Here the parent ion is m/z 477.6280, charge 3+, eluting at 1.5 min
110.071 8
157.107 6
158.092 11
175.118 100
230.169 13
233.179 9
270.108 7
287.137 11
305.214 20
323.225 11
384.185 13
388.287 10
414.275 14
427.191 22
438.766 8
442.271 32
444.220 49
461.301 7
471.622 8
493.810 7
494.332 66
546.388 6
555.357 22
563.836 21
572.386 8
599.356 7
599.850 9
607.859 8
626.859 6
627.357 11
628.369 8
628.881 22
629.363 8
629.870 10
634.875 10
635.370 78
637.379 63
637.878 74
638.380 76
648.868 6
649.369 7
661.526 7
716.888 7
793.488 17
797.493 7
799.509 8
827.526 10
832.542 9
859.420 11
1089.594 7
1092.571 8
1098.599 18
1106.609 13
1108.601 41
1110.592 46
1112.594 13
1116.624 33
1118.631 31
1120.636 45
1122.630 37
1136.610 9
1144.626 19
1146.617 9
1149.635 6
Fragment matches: 175.118 y1 +R | 444.220 y4 +PGD | 438.766 y5++ +K[TMTpro] | 442.271 b1 +[TMTpro]-H | 555.357 b2 +L | 494.332 b3++ +K[TMTpro] | 628.881 b6++ +PGD | 157.107 y1-H2O | 158.092 y1-NH3 | 427.191 y4-NH3 | 414.275 a1 | 471.622 prec-H2O+++ | 270.108 PGD internal | 110.071 immonium H | 305.214 whole tag
Peptide: [TMTpro]-HLK[TMTpro]PGDR
P(correct): 0.95
Close rivals: none in contention
PTMs: a TMTpro tag on the N-terminus and a TMTpro tag on K3 | Formula: C51[13C]14H109N15[15N]4O16 | Share of listed intensity explained: 30% | Cleavages seen: 4 of 6 | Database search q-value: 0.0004 | Residues the ladder does not order: P4-D6

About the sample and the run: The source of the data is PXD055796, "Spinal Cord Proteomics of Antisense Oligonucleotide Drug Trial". This sample is of Homo sapiens origin. Sample conditions: run type: fraction series; material: spinal cord tissue; extract: high-pH reversed-phase peptide fraction; fraction: 05. Proteins were cut into peptides with trypsin. The peptide ions were fragmented by HCD; the mass spectrometer was Orbitrap Astral.